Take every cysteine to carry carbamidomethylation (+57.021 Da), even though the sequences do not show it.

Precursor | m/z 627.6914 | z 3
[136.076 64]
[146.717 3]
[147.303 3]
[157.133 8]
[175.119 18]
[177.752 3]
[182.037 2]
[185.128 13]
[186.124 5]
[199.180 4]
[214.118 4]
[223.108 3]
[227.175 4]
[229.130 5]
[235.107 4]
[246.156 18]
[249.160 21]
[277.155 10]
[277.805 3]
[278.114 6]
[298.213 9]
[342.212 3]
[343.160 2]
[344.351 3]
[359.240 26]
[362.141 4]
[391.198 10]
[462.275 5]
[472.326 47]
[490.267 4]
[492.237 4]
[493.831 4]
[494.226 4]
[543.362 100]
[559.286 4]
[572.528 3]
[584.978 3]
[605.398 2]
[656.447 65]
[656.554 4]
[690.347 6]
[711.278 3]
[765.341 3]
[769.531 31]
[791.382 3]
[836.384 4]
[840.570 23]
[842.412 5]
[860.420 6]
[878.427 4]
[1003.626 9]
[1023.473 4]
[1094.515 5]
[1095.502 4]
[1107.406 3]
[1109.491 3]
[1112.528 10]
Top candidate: LYNVEATSYALLALLAR, 0.99
Mods: none
Formula: C87H141N21O25
Calculated mass: 1880.0407 Da
Mass error: +6.2 ppm
Source protein: Complement C3 (C3, Q2UVX4)
Location: 1226-1242
Observed mass: 1880.052 Da
Ions assigned:
  175.119 y1
  246.156 y2
  359.240 y3
  472.326 y4
  543.362 y5
  656.447 y6
  769.531 y7
  840.570 y8
  1003.626 y9
  277.155 b2
  391.198 b3
  490.267 b4
  690.347 b6
  878.427 b8
  1112.528 b10
  229.130 y2-NH3
  342.212 y3-NH3
  860.420 b8-H2O
  1023.473 b9-H2O
  1094.515 b10-H2O
  1095.502 b10-NH3
  249.160 a2
  462.275 a4
  157.133 internal-AL-CO
  185.128 internal-AL
  186.124 internal-NV-CO
  199.180 internal-LL-CO
  214.118 internal-NV
  227.175 internal-LL
  235.107 internal-YA
  278.114 internal-YN
  298.213 internal-ALL
  343.160 internal-NVE
  136.076 Y immonium

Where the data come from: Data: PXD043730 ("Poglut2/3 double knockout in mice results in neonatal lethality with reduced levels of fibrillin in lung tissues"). The sample comes from Mus musculus. The digest was prepared with trypsin. Instrument: Q Exactive, HCD.